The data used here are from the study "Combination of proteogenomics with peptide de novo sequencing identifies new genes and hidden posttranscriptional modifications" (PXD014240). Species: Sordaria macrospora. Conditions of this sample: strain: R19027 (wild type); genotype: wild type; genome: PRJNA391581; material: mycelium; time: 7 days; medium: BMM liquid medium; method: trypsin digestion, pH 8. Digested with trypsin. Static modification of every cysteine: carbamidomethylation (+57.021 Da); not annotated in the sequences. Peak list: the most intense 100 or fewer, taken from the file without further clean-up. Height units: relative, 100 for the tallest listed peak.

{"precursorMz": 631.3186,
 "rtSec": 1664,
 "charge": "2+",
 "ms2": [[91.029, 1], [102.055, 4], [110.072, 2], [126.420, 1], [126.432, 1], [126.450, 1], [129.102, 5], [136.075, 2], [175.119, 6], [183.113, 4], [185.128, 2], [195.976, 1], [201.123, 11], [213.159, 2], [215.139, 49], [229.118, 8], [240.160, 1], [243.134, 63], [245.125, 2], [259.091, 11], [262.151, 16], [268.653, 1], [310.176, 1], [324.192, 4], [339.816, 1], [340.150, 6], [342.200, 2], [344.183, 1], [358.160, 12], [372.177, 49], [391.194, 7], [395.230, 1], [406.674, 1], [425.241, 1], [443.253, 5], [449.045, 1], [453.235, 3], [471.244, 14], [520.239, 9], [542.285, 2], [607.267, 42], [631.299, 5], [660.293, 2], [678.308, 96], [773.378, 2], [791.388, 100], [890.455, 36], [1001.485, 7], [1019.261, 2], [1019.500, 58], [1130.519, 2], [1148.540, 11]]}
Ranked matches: {"IEEVLASEESR": "high, 99%"}
PTMs: none; Molecular formula: C52H88N14O22; Theoretical neutral mass: 1260.6198 Da; Intensity explained: 95%; Bond coverage: 10 of 10; From protein: Kinase (SMACR_01035, A0A8S8ZUU4); Protein positions: 261-271; Taxon: Sordaria macrospora; Observed mass: 1260.623 Da; Residues whose order the peaks leave open: none
Annotated peaks: 102.055 [immonium E] | 175.119 [y1] | 185.128 [internal-LA] | 201.123 [internal-EV-CO] | 213.159 [internal-VL] | 215.139 [a2] | 229.118 [internal-EV] | 243.134 [b2] | 245.125 [y2-NH3] | 259.091 [internal-EE] | 262.151 [y2] | 324.192 [internal-EVL-H2O] | 340.150 [internal-EEV-H2O] | 342.200 [internal-EVL] | 344.183 [a3] | 358.160 [internal-EEV] | 372.177 [b3] | 391.194 [y3] | 443.253 [a4] | 453.235 [b4-H2O] | 471.244 [b4] | 520.239 [y4] | 607.267 [y5] | 660.293 [y6-H2O] | 678.308 [y6] | 773.378 [y7-H2O] | 791.388 [y7] | 890.455 [y8] | 1001.485 [y9-H2O] | 1019.500 [y9] | 1130.519 [y10-H2O] | 1148.540 [y10]